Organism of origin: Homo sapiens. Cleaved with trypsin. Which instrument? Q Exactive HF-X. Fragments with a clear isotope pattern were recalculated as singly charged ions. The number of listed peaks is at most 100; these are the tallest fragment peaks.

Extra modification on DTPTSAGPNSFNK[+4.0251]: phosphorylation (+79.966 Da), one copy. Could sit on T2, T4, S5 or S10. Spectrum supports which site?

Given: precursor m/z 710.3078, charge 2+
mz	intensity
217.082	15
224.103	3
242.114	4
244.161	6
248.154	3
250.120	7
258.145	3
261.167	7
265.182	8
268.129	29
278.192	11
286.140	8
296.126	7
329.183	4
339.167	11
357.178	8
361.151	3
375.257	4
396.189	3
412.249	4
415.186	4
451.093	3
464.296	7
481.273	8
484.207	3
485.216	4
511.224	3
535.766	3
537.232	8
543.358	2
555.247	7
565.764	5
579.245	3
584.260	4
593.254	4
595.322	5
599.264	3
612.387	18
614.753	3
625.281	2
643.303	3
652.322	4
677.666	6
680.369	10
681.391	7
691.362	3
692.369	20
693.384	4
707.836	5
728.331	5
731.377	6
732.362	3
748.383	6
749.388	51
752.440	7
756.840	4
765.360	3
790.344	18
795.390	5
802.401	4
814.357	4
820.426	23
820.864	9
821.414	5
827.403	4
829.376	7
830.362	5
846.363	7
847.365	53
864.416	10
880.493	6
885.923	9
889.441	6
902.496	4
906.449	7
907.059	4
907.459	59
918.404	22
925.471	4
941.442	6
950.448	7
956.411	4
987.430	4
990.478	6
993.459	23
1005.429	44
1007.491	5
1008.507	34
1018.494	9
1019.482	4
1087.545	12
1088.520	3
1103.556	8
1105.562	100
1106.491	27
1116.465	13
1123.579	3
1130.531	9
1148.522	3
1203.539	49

Modified at S10: DTPTSAGPNS[+79.9663]FNK[+4.0251]. Ion evidence (y6+ at 790.344, y7+ at 847.365 and y8+ at 918.404) fits S10, not S5. With the modification on S10 there is a fit to y7+ at 847.365, y8+ at 918.404 and y9+ at 1005.429; with it on T4 there is not. The assignment to S10 agrees with y7+ at 847.365, y9+ at 1005.429 and y11+ at 1203.539, while the assignment to T2 does not.

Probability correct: 0.99
Explained peaks:
217.082,b2+
248.154,y2-NH3+
265.182,y2+
286.140,a3+
296.126,b3-H2O+
357.178,int PTSA
412.249,y3+
415.186,b4+
481.273,y4-H3PO4+
484.207,b5-H2O+
555.247,b6-H2O+
579.245,y4+
595.322,y5-H3PO4+
692.369,y6-H3PO4+
693.384,y6-H3PO4+ M+1
749.388,y7-H3PO4+
790.344,y6+
820.426,y8-H3PO4+
847.365,y7+
907.459,y9-H3PO4+
918.404,y8+
987.430,y9-H2O+
1005.429,y9+
1008.507,y10-H3PO4+
1105.562,y11-H3PO4+
1106.491,y10+
1203.539,y11+